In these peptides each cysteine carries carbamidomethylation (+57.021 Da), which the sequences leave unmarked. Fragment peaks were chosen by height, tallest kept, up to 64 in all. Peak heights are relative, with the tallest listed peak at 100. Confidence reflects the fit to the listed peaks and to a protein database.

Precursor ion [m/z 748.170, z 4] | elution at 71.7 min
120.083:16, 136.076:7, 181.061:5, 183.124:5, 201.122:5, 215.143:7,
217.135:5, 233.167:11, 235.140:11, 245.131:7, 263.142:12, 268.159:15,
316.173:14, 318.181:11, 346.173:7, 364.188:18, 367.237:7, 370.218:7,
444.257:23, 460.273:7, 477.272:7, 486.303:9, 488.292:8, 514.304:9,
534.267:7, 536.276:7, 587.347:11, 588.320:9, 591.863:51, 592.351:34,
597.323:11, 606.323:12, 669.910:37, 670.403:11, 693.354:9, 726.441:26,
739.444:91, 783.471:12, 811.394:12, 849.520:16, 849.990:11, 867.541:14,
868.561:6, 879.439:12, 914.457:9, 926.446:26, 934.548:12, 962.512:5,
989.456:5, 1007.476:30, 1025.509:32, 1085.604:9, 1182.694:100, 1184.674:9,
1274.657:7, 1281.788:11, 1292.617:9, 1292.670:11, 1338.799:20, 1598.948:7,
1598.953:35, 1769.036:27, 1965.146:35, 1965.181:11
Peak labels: 739.44 y7 | 370.22 y7++ | 867.54 y8 +K | 1085.60 y10 +FA | 1182.69 y11 +P | 591.86 y11++ | 1281.79 y12 +V | 1338.80 y13 +G | 669.91 y13++ | 726.44 y14++ +L | 1598.95 y15 +F | 849.52 y16++ +V | 1769.04 y17 +A | 934.55 y18++ +V | 1965.18 y19 +P | 263.14 b2 +YV | 364.19 b3 +T | 477.27 b4 +L | 606.32 b5 +E | 1025.51 b9 | 1292.67 b12 +PVA | 245.13 b2-H2O | 346.17 b3-H2O | 588.32 b5-H2O | 879.44 b8-H2O | 1007.48 b9-H2O | 1274.66 b12-H2O | 235.14 a2 | 201.12 int VT | 215.14 int TL | 318.18 int AVF | 367.24 int PVAV | 444.26 int PFAK | 514.30 int PVAVF | 120.08 imm(F) | 136.08 imm(Y) | 670.40 y13++ M+1
Likeliest peptide: YVTLEGFSQPVAVFLGVPFAKPPLGSLR (prob. 99%)
PTMs: none
Chemical formula: C144H221N33O36
Theoretical neutral mass: 2988.6477 Da
Share of listed intensity explained: 68%
Observed mass: 2988.651 Da

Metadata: The protein sample was treated with trypsin for digestion.